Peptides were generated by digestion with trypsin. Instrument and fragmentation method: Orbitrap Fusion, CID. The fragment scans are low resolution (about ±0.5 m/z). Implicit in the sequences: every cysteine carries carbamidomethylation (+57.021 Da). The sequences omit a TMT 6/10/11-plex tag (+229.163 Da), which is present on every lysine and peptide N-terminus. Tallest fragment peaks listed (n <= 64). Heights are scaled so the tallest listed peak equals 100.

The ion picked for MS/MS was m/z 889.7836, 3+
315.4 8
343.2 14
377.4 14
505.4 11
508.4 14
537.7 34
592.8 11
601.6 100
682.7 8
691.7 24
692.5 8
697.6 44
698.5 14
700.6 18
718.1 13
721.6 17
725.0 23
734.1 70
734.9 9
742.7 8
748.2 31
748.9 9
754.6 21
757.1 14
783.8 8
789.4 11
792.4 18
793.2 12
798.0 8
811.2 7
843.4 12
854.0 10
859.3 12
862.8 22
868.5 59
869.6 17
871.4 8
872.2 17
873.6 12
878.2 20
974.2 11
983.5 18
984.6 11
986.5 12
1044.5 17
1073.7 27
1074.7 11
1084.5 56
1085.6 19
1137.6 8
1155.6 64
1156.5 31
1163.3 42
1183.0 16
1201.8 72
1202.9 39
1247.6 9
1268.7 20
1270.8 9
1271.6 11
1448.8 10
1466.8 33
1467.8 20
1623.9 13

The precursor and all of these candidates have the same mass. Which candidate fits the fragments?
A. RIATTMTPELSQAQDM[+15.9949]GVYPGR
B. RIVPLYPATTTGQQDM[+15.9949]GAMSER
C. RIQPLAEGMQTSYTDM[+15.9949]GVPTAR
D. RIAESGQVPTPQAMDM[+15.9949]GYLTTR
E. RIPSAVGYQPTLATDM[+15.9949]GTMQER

RIPSAVGYQPTLATDM[+15.9949]GTMQER, option E.

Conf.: strong
Runners-up: RIPSAVGYQPTLATDMGTM[+15.9949]QER (very weak)
Annotation for the first candidate: b8++ = 537.7, b9++ = 601.6, b11-H2O++ = 691.7, b11++ = 700.6, y6 = 721.6, y13-H2O++ = 725.0, y13++ = 734.1, b12-H2O++ = 748.2, b5 = 754.6, b12++ = 757.1, b13++ = 792.4, y14++ = 798.0, b14++ = 843.4, y7 = 868.5, y7 M+1 = 869.6, b16++ = 974.2, y8 = 983.5, y8 M+1 = 984.6, b8 = 1073.7, b8 M+1 = 1074.7, y9 = 1084.5, y9 M+1 = 1085.6, y10-H2O = 1137.6, y10 = 1155.6, y10 M+1 = 1156.5, b20++ = 1183.0, b9 = 1201.8, b9 M+1 = 1202.9, b21++ = 1247.6, y11 = 1268.7, y13-H2O = 1448.8, y13 = 1466.8, y13 M+1 = 1467.8